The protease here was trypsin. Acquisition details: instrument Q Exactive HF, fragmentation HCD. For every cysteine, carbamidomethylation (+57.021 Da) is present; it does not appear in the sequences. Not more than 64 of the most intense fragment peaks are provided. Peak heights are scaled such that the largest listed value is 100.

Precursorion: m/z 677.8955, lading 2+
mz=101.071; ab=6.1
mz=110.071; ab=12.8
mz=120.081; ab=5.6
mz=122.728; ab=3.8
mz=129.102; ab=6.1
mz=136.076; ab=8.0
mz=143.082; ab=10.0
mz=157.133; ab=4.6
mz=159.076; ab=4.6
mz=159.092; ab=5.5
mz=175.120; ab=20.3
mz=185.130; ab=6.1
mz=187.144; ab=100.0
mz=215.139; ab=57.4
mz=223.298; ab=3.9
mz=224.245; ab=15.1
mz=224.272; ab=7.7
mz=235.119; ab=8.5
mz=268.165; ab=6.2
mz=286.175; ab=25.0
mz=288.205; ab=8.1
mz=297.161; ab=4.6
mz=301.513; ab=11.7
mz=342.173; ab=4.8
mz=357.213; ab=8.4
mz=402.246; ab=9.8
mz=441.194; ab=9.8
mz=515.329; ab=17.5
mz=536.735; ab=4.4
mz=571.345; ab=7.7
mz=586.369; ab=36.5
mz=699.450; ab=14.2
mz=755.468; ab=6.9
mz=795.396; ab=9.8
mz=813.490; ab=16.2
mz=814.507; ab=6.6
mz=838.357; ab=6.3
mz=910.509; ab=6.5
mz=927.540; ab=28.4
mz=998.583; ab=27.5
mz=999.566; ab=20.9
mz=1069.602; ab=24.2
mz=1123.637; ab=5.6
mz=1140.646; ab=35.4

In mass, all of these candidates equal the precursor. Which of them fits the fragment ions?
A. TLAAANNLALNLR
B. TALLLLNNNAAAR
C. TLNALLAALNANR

Answer: A, TLAAANNLALNLR.

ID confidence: 99%
Fragment ions: 187.14 a2; 215.14 b2; 586.37 y5; 1140.65 y11; 927.54 y8; 998.58 y9; 286.18 b3; 1069.60 y10; 175.12 y1; 515.33 y4; 813.49 y7; 699.45 y6; 143.08 internal-AA; 402.25 y3; 357.21 b4; 288.21 y2; 910.51 y8-NH3; 268.17 b3-H2O; 185.13 internal-LA; 1123.64 y11-NH3; 157.13 internal-LA-CO